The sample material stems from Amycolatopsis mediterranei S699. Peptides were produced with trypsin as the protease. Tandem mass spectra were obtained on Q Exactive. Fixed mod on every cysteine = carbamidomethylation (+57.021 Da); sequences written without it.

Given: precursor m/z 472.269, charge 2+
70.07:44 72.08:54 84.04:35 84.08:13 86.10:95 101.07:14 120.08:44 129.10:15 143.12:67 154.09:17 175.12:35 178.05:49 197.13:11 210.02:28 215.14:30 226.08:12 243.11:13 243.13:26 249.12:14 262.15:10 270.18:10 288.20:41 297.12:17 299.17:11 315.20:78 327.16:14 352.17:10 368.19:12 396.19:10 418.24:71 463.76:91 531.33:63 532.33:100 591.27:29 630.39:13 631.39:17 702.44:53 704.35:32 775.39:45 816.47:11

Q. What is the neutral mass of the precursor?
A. 942.523 Da, where the mass equals 2 times (m/z − 1.00728).

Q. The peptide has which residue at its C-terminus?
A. It is arginine (R).

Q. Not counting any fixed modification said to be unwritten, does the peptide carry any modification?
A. No modification to report.

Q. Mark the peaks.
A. 72.08 imm V, 84.04 imm Q-NH3, 86.10 imm L/I, 101.07 a1, 175.12 y1, 226.08 b2-NH3, 243.11 b2, 262.15 y2, 270.18 internal VLG, 297.12 b3-NH3, 396.19 b4-NH3, 418.24 y4, 531.33 y5, 630.39 y6

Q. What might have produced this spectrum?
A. QNAVLGVSR, probability 0.99

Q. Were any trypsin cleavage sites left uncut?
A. None present.

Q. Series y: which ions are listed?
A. y1, y2, y4, y5 and y6.

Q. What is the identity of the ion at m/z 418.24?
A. The ion y4 accounts for m/z 418.24: the last 4 residues (GVSR), charge 1+.

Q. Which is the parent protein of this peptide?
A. Glutamate dehydrogenase (RAM_35035, A0A9R0UC81), residues 1268 to 1276.